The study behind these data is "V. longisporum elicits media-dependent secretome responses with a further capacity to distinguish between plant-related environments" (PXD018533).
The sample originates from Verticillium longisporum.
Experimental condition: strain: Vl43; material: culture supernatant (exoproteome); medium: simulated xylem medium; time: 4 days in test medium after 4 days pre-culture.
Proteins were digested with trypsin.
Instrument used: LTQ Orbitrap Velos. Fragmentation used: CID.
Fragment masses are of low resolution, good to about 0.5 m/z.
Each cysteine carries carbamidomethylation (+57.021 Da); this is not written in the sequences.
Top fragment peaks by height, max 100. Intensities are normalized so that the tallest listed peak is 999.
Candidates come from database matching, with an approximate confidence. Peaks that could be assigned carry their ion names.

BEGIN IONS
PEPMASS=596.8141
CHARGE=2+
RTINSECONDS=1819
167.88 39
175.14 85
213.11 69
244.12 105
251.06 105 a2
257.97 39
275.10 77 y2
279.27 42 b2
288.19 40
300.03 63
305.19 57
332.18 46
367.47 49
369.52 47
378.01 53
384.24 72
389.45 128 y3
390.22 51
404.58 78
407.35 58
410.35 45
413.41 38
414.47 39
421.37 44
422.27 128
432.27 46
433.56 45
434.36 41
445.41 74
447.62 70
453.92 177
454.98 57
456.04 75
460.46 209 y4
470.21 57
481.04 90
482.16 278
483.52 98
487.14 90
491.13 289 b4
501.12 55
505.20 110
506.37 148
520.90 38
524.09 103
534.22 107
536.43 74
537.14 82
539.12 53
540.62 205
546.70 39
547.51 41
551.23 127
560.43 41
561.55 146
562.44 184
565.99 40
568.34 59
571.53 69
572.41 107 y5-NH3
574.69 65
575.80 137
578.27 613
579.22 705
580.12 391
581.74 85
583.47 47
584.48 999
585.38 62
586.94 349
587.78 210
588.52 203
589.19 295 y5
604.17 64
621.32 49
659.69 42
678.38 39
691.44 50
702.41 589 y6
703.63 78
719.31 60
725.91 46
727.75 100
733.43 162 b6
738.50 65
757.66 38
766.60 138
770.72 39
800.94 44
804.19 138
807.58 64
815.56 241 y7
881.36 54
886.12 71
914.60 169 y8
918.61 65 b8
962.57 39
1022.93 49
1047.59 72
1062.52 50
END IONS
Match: YDVIIEANQK
Assignment confidence: almost certain
Formula: C53H85N13O18
Calculated mass: 1191.6136 Da
Backbone bonds with an ion: 7 of 9
Residues the ladder does not order: Y1-D2, Q9-K10